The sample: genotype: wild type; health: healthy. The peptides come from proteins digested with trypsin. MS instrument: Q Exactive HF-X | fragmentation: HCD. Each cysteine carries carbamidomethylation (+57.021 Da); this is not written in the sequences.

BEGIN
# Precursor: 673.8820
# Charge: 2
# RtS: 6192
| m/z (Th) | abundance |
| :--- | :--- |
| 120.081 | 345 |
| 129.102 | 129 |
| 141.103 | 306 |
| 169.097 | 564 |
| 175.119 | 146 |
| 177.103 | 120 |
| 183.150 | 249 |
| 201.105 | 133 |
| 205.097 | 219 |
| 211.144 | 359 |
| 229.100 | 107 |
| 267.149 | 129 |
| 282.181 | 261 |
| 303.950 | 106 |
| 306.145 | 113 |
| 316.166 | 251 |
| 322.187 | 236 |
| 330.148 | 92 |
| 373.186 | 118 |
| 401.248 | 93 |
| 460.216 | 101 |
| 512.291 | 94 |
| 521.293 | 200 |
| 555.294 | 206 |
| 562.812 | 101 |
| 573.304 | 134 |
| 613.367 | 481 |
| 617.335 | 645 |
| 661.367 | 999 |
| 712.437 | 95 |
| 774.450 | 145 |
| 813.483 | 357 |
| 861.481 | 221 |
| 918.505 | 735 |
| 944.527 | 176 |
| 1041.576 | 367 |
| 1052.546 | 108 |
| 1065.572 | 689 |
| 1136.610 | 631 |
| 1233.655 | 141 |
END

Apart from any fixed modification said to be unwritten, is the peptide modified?
No modification to report.

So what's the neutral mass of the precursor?
From (m/z − 1.00728) × 2 we get 1345.749 Da.

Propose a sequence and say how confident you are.
IPAFGSIPIEFR
Conf.: very likely, 90%

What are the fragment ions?
661.367 -> y5, 918.505 -> y8, 1065.572 -> y9, 617.335 -> y11(2+), 1136.610 -> y10, 169.097 -> internal PA, 211.144 -> b2, 120.081 -> F immonium, 141.103 -> internal PA-CO, 282.181 -> b3, 316.166 -> internal PAF, 183.150 -> a2, 322.187 -> y2, 861.481 -> y7, 555.294 -> b6-H2O, 175.119 -> y1, 774.450 -> y6, 1233.655 -> y11, 573.304 -> b6, 373.186 -> internal PAFG, 460.216 -> internal PAFGS
Likely interfering peptide: GFTPMTVPDLLR (2+), giving 205.097 -> b2, 306.145 -> b3, 613.367 -> y5, 712.437 -> y6, 813.483 -> y7, 944.527 -> y8, 1041.576 -> y9